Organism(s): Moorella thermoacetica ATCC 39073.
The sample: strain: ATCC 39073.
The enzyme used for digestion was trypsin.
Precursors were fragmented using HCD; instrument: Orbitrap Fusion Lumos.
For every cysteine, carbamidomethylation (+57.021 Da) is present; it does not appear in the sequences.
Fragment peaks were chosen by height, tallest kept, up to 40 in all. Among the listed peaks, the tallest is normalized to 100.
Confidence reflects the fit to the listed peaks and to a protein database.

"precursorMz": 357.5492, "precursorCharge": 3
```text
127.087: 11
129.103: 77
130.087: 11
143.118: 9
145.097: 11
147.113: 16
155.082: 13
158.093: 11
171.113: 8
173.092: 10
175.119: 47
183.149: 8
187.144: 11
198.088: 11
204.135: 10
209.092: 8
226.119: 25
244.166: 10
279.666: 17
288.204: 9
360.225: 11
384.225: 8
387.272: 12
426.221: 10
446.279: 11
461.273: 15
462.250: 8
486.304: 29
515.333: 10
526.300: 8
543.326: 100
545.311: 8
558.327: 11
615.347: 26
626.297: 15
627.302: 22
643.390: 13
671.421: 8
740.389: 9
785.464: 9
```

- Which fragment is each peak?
  175.119 [y1] | 288.204 [y2] | 543.326 [y5] | 671.421 [y6] | 785.464 [y7] | 158.093 [y1-17] | 526.300 [y5-17] | 187.144 [a2] | 384.225 [int(KPGT)]

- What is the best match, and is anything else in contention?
  LTANKPGTIR [99%]

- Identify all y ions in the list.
  y1, y2, y5, y6 and y7.

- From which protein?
  SLH domain-containing protein (Moth_0188, Q2RM16), residues 299 to 308; it is shared, with other genes numbering 1.